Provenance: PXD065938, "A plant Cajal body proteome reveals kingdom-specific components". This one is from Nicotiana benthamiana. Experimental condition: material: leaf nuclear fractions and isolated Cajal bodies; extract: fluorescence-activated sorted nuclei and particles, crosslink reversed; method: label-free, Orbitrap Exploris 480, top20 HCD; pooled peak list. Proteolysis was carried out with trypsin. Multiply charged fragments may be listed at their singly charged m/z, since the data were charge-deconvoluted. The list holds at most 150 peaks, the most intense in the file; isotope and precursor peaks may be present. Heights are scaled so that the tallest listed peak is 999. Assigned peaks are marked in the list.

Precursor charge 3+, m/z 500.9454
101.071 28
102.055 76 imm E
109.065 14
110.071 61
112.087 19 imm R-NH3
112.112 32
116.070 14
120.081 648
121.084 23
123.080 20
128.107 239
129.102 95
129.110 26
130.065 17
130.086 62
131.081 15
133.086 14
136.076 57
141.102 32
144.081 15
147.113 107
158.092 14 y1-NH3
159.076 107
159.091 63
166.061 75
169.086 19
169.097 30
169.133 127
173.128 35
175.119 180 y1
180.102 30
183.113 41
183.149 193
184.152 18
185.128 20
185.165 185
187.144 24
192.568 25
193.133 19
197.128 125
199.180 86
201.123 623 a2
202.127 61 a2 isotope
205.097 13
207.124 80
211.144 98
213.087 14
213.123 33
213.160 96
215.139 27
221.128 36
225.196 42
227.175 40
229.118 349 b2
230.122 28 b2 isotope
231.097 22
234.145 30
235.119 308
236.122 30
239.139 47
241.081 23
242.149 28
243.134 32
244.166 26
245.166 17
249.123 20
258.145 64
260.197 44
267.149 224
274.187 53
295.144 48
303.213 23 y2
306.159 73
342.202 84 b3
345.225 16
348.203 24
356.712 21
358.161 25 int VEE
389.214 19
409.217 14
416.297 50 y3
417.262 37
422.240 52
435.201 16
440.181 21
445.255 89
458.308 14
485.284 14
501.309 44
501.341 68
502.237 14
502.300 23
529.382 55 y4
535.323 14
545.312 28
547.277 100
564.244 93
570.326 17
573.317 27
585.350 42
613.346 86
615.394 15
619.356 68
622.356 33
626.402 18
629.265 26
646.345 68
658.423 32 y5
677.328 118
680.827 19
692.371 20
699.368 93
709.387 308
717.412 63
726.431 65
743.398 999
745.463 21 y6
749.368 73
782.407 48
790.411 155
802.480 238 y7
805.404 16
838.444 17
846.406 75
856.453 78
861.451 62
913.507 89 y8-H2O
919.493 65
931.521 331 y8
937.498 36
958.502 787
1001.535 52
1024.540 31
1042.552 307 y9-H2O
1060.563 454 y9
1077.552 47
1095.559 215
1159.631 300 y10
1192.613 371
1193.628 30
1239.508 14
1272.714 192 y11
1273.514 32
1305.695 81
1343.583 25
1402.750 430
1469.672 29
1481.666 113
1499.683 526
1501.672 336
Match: DLLVEEGSEILKR, 99%
Modified residues: none | Calculated monoisotopic mass: 1499.8195 Da | Share of listed intensity explained: 25%